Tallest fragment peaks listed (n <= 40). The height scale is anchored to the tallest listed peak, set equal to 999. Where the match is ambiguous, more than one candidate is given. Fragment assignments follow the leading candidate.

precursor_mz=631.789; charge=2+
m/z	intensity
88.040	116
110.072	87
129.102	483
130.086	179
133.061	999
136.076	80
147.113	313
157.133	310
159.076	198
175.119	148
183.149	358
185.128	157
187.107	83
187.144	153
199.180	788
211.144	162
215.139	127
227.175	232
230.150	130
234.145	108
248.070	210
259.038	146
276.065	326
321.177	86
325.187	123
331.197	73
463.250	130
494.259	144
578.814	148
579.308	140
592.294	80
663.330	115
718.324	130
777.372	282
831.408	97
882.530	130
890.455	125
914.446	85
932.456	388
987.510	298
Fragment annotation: 129.102 is y1-18 | 276.065 is b2 | 147.113 is y1 | 987.510 is y10 | 777.372 is y8 | 248.070 is a2 | 130.086 is y1-17 | 494.259 is y10^2 | 463.250 is y5 | 890.455 is y9 | 325.187 is PLN internal | 88.040 is a1 | 663.330 is y7 | 234.145 is y2 | 321.177 is y3 | 592.294 is y6
Candidate: DC[Carbamidomethyl]PLNAEAASSK
Estimated confidence: 0.99
Also possible: -
Chemical formula: C50H83N15O21S; Backbone bonds with an ion: 9 of 11; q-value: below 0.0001; Source protein: AP-1 complex subunit beta-1 (AP1B1, Q10567); Species: Homo sapiens; Precursor neutral mass: 1261.563 Da; Residues the ladder does not order: D1-C2

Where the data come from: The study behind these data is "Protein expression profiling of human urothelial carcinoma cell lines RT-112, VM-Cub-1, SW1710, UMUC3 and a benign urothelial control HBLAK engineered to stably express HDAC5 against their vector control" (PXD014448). Sampled organism(s): Homo sapiens. The sample: strain: RT-112; material: cultured cells; genotype: HDAC5 overexpression (lentiviral); health: urothelial carcinoma; medium: DMEM GlutaMAX with 10% fetal calf serum. The proteins had been digested by trypsin. Instrument used: Q Exactive. Fragmentation used: HCD.